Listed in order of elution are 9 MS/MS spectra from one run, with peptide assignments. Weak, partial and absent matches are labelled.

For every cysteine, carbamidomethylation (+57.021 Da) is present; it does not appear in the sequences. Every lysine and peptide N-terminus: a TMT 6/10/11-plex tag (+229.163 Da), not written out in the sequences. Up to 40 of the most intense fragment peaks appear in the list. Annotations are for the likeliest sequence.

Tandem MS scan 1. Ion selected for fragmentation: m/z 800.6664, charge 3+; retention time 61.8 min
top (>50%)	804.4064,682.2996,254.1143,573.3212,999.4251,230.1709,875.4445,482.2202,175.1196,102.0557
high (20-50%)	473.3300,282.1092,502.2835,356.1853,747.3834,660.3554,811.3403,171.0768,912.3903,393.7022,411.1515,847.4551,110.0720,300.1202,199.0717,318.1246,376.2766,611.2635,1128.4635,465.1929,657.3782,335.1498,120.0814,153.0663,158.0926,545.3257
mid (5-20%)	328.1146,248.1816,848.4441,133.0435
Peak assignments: 102.0557 Imm-E; 120.0814 Imm-F; 133.0435 Imm-C(cam); 158.0926 y1-NH3+; 175.1196 y1+; 230.1709 whole tag; 318.1246 y2-NH3+; 335.1498 y2+; 465.1929 y3-NH3+; 482.2202 y3+; 502.2835 b3+; 545.3257 a4+; 573.3212 b4+; 611.2635 y4+; 660.3554 b5+; 682.2996 y5+; 747.3834 b6+; 804.4064 b7+; 811.3403 y6+; 847.4551 a8+; 875.4445 b8+; 912.3903 y7+; 999.4251 y8+; 1128.4635 y9+
Top candidate: NTGASSGATS(+79.97)EESTEAEFCR
Confidence: 75%
Next best: NTGASSGAT(+79.97)SEESTEAEFCR 25%
The fragments leave the site open.
Taxon: Mus musculus

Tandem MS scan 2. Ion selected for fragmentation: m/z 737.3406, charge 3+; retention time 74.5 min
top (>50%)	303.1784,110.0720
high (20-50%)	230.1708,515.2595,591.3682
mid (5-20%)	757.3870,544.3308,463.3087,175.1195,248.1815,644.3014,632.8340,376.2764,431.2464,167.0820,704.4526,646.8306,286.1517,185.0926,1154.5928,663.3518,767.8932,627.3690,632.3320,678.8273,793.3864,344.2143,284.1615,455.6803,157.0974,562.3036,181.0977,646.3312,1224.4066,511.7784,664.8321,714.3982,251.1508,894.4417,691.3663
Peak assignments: 110.0720 Imm-H; 175.1195 y1+; 230.1708 whole tag; 251.1508 int(HL); 286.1517 y2-NH3+; 303.1784 y2+; 344.2143 b1+; 431.2464 b2+; 515.2595 y4+; 544.3308 b3+; 627.3690 b4-CH4SO+; 644.3014 y5+; 691.3663 b4+; 757.3870 y6+; 894.4417 y7+
Top candidate: NSLM(+15.99)S(+79.97)LSEEHLEPDQR
Confidence: 50%
Next best: NSLM(+15.99)SLS(+79.97)EEHLEPDQR 45%
The fragments leave the site open.
Taxon: Mus musculus

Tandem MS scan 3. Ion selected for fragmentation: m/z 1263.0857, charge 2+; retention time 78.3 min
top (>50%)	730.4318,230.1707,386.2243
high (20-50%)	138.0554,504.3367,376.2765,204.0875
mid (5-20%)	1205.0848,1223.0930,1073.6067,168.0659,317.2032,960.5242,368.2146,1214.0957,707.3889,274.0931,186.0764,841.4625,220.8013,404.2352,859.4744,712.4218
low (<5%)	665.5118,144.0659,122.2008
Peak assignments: 230.1707 whole tag; 317.2032 b1+; 376.2765 y1+; 386.2243 b2-H3PO4+; 504.3367 y2+; 712.4218 y4-H2O+; 730.4318 y4+; 841.4625 y5-H2O+; 859.4744 y5+; 960.5242 y6+; 1073.6067 y7+; 1214.0957 p-H3PO4++
Top candidate: SS(+79.97)PAYCTSSSDITEPEQK
Confidence: 20%
Next best: SSPAYCTSS(+79.97)SDITEPEQK 15%; SSPAYCTSSS(+79.97)DITEPEQK 15%; SSPAY(+79.97)CTSSSDITEPEQK 15%
The fragments leave the site open.

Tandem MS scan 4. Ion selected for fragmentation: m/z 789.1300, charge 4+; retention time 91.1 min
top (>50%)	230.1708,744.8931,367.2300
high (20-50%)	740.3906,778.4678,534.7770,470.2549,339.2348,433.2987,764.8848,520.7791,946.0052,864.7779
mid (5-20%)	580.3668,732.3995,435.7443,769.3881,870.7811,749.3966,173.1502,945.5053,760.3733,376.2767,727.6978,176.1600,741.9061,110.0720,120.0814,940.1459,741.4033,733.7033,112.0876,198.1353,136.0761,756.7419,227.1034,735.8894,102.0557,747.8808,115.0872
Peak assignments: 102.0557 Imm-E; 110.0720 Imm-H; 112.0876 Imm-R-NH3; 120.0814 Imm-F; 136.0761 Imm-Y; 230.1708 whole tag; 339.2348 a1+; 367.2300 b1+; 376.2767 y1+; 433.2987 y2+; 435.7443 b5++; 470.2549 b6-H3PO4++; 534.7770 b7-H3PO4++; 580.3668 y3+; 732.3995 y11-H3PO4++; 747.8808 b11-H3PO4++; 778.4678 y5+; 945.5053 y15-H3PO4++; 946.0052 y15-H3PO4++ 13C
Top candidate: HPSYRS(+79.97)EPSLEPESFRS(+79.97)PTFGK
Confidence: 75%
Next best: HPSYRS(+79.97)EPSLEPES(+79.97)FRSPTFGK 10%
The fragments leave the site open.

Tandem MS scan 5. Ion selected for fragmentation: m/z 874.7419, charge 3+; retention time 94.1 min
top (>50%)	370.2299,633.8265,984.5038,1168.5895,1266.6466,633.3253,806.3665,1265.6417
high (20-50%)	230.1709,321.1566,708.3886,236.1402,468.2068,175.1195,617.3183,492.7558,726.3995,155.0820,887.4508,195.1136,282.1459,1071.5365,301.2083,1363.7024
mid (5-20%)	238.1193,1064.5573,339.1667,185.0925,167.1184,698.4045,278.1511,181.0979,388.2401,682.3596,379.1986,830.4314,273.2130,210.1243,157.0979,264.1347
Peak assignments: 155.0820 int(PG); 157.0979 int(GV); 167.1184 int(PP-CO); 175.1195 y1+; 185.0925 int(PS); 195.1136 int(PP); 230.1709 whole tag; 264.1347 int(PPS-H2O); 273.2130 a1+; 282.1459 int(PPS); 301.2083 b1+; 339.1667 int(PSPG); 370.2299 b2-H3PO4+; 379.1986 int(PPPS); 468.2068 b2+; 492.7558 y11++; 617.3183 y6+; 633.3253 y14++; 633.8265 y14++ 13C; 726.3995 b6-H3PO4+; 806.3665 b6-H2O+; 830.4314 y9+; 887.4508 y10+; 984.5038 y11+; 1071.5365 y12+; 1168.5895 y13+; 1265.6417 y14+; 1266.6466 y14+ 13C
Top candidate: AS(+79.97)PTGTPGTT(+79.97)PPPSPGGGVGGAAWR
Confidence: 60%
Next best: AS(+79.97)PTGT(+79.97)PGTTPPPSPGGGVGGAAWR 10%; AS(+79.97)PTGTPGT(+79.97)TPPPSPGGGVGGAAWR 10%; ASPT(+79.97)GTPGTT(+79.97)PPPSPGGGVGGAAWR 5%
The fragments leave the site open.
Taxon: Mus musculus

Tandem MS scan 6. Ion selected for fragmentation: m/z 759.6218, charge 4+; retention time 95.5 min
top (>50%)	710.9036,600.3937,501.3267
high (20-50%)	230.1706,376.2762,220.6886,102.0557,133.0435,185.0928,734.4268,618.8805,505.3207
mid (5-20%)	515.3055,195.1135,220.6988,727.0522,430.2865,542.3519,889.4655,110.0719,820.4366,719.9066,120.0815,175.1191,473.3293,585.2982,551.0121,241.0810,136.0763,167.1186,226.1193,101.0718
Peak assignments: 101.0718 Imm-Q; 102.0557 Imm-E; 133.0435 Imm-C(cam); 230.1706 whole tag; 376.2762 y1+; 430.2865 b2+; 473.3293 a3+; 501.3267 b3+; 505.3207 y2+; 600.3937 b4+; 734.4268 y4+; 889.4655 b6+
Top candidate: SLAVCEES(+79.97)PPPPAAEISQETQEK
Confidence: 85%
Molecular formula: C121[13C]8H210N29[15N]2O48PS; Calculated mass: 3034.4612 Da; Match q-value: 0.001; Taxon: Mus musculus

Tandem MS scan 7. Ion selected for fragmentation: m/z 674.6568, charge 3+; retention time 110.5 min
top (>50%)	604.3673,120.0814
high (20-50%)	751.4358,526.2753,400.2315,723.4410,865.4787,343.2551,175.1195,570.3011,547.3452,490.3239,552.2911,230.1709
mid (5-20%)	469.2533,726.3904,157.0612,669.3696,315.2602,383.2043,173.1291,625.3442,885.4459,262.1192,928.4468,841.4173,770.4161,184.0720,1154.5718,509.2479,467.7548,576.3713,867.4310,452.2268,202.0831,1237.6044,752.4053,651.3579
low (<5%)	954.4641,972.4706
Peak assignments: 120.0814 Imm-F; 175.1195 y1+; 184.0720 int(NS-H2O); 202.0831 int(NS); 230.1709 whole tag; 262.1192 int(FN); 315.2602 a1+; 343.2551 b1+; 383.2043 y3-NH3+; 400.2315 y3+; 469.2533 y4-H3PO4+; 490.3239 b2+; 547.3452 b3+; 570.3011 y5-H3PO4+; 576.3713 a4+; 604.3673 b4+; 669.3696 y6-H3PO4+; 723.4410 a5+; 751.4358 b5+; 770.4161 y7-H3PO4+; 865.4787 b6+; 885.4459 y8-H3PO4+; 972.4706 y9-H3PO4+; 1154.5718 b9+; 1237.6044 b10-H2O+
Top candidate: LFGGFNSSDTVTS(+79.97)PQR
Confidence: 98%
Molecular formula: C82[13C]4H134N22[15N]O31P; Calculated mass: 2020.9458 Da; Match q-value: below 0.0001; Taxon: Mus musculus

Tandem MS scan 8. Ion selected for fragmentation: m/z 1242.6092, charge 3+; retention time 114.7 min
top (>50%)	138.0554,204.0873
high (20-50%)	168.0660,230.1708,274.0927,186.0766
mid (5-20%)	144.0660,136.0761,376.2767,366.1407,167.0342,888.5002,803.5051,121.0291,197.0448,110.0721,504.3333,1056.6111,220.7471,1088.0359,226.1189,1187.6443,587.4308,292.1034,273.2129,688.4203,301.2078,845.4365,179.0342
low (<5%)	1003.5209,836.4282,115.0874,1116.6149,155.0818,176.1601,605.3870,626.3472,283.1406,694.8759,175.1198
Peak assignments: 110.0721 Imm-H; 230.1708 whole tag; 376.2767 y1+; 504.3333 y2+; 587.4308 b1+; 605.3870 y3+; 688.4203 y4-CH4SO+; 803.5051 b3+; 888.5002 y6-CH4SO+; 1056.6111 b6-H3PO4+; 1116.6149 y8-CH4SO+; 1187.6443 y9-CH4SO+
Top candidate: KSEPSS(+79.97)PDHGSSAIEQDLAALDAEM(+15.99)TQK
Confidence: 35%
Next best: KSEPS(+79.97)SPDHGSSAIEQDLAALDAEM(+15.99)TQK 10%; KSEPSSPDHGSS(+79.97)AIEQDLAALDAEM(+15.99)TQK 5%; KSEPSSPDHGS(+79.97)SAIEQDLAALDAEM(+15.99)TQK 5%
The fragments leave the site open.

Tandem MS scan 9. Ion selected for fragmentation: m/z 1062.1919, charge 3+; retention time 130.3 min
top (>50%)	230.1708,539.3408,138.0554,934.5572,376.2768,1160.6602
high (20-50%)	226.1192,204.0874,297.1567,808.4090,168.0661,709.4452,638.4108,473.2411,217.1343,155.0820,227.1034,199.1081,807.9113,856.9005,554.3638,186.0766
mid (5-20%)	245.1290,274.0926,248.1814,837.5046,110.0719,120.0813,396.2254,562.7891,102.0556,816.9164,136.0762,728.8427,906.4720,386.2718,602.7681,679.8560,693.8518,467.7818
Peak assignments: 102.0556 Imm-E; 120.0813 Imm-F; 136.0762 Imm-Y; 155.0820 int(PG); 199.1081 int(PE-CO); 217.1343 int(PF-CO); 226.1192 int(PGA); 227.1034 int(PE); 230.1708 whole tag; 245.1290 int(PF); 297.1567 int(PGAA); 376.2768 y1+; 386.2718 b1+; 396.2254 int(PGAAV); 467.7818 y7++; 473.2411 int(PFLD); 539.3408 y2+; 554.3638 b3-H2O+; 638.4108 y3+; 709.4452 y4+; 816.9164 b15-H3PO4++; 837.5046 y6+; 856.9005 b15-H2O++; 906.4720 y14-H2O++; 934.5572 y7+; 1160.6602 y9+
Top candidate: RVSGGSGSSSS(+79.97)PFLDLT(+79.97)PEPGAAVYK
Confidence: 15%
Next best: RVS(+79.97)GGSGSSSS(+79.97)PFLDLTPEPGAAVYK 10%; RVSGGSGSSS(+79.97)S(+79.97)PFLDLTPEPGAAVYK 5%; RVS(+79.97)GGSGSSSSPFLDLT(+79.97)PEPGAAVYK 5%
The fragments leave the site open.

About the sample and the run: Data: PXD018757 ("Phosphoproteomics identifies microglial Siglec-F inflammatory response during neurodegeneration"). Sample organism: Mus musculus. Conditions of this sample: method: TMT labelled, phosphopeptide enrichment, LC-MS/MS. Digestion was done with trypsin. The spectra were recorded with HCD fragmentation.